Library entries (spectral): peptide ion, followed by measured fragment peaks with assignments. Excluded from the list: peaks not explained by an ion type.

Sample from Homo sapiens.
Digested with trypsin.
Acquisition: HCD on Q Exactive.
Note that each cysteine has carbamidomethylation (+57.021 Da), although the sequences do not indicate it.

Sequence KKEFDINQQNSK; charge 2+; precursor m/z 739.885
101.108=12 [a_1] 129.102=96 [y_1-H2O] 130.086=7 [y_1-NH3] 147.113=13 [y_1] 216.134=6 [y_2-H2O] 234.145=28 [y_2] 240.170=12 [b_2-NH3] 243.109=6 [internal-NQ]
257.197=32 [b_2] 331.159=6 [y_3-NH3] 348.187=30 [y_3] 368.229=14 [b_3-H2O] 386.239=15 [b_3] 458.235=7 [y_4-H2O] 459.218=13 [y_4-NH3] 476.245=18 [y_4]
515.296=5 [b_4-H2O] 520.239=7 [internal-KEFD] 533.308=9 [b_4] 587.276=8 [y_5-NH3] 604.304=14 [y_5] 648.334=27 [b_5] 666.829=8 [b_11++] 667.323=15 [y_11-NH3++]
675.834=54 [y_11++] 701.320=10 [y_6-NH3] 718.346=43 [y_6] 730.875=23 [p-H2O++] 731.369=70 [p-NH3++] 761.417=22 [b_6] 814.406=7 [y_7-NH3] 831.430=45 [y_7]
875.465=12 [b_7] 929.433=7 [y_8-NH3] 946.457=41 [y_8] 1003.518=15 [b_8] 1076.500=8 [y_9-NH3] 1093.525=64 [y_9] 1131.577=17 [b_9] 1204.558=18 [y_10-H2O]
1205.549=19 [y_10-NH3] 1222.567=100 [y_10] 1245.620=13 [b_10] 1332.650=7 [b_11] 1333.645=10 [y_11-NH3] 1350.663=27 [y_11]
Probability: 99%

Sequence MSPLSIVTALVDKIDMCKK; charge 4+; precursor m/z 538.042
104.053=38 [Imm-M] 129.102=54 [y_1-H2O] 130.086=8 [y_1-NH3] 145.097=23 [internal-TA-CO] 147.113=23 [y_1] 157.097=8 [internal-SP-CO] 157.134=11 [internal-AL-CO] 173.092=30 [internal-TA]
173.129=22 [internal-LS-CO] 183.149=44 [internal-PL-CO] 185.092=8 [internal-SP] 185.128=12 [internal-AL] 185.165=17 [internal-IV-CO] 191.085=47 [a_2] 201.123=19 [internal-LS] 211.144=25 [internal-PL]
213.159=8 [internal-IV] 219.080=33 [b_2] 244.129=11 [internal-DK] 275.207=9 [y_2] 280.165=34 [internal-SPL-H2O] 286.176=23 [internal-TAL] 289.132=11 [internal-CK] 298.176=35 [internal-SPL]
385.243=12 [internal-IVTA] 411.260=17 [internal-PLSI] 429.215=10 [b_4] 435.237=10 [y_3] 461.745=18 [y_7++] 498.237=23 [b_5-H2O] 510.327=9 [internal-PLSIV] 516.248=17 [b_5]
519.259=39 [y_8++] 566.277=30 [y_4] 568.792=58 [y_9++] 611.321=37 [b_6-H2O] 625.335=70 [y_10++] 629.331=23 [b_6] 660.853=65 [y_11++] 681.306=31 [y_5]
711.377=100 [y_12++] 760.911=35 [y_13++] 794.389=40 [y_6] 817.451=9 [y_14++] 851.961=9 [y_15-H2O++] 860.969=38 [y_15++] 917.510=19 [y_16++] 922.484=28 [y_7]
1037.510=54 [y_8] 1136.580=30 [y_9] 1249.664=11 [y_10]
Probability: 99%

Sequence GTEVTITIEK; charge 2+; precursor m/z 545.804
102.055=41 [Imm-E] 129.102=22 [y_1-H2O] 130.086=13 [y_1-NH3] 131.081=32 [a_2] 141.066=52 [b_2-H2O] 147.113=24 [y_1] 159.076=32 [b_2] 183.113=13 [internal-VT-H2O]
187.144=15 [internal-TI-CO] 201.123=18 [internal-VT] 213.087=9 [internal-TE-H2O] 215.139=18 [internal-TI] 229.118=7 [internal-EV] 231.097=7 [internal-TE] 258.145=28 [y_2-H2O] 270.108=63 [b_3-H2O]
276.155=36 [y_2] 288.119=25 [b_3] 298.176=13 [internal-TIT-H2O] 316.187=14 [internal-TIT] 344.181=6 [internal-TIE] 369.176=5 [b_4-H2O] 389.239=21 [y_3] 415.255=5 [internal-VTIT]
490.287=66 [y_4] 603.371=29 [y_5] 704.417=100 [y_6] 803.486=54 [y_7] 914.519=9 [y_8-H2O] 932.528=33 [y_8]
Probability: 99%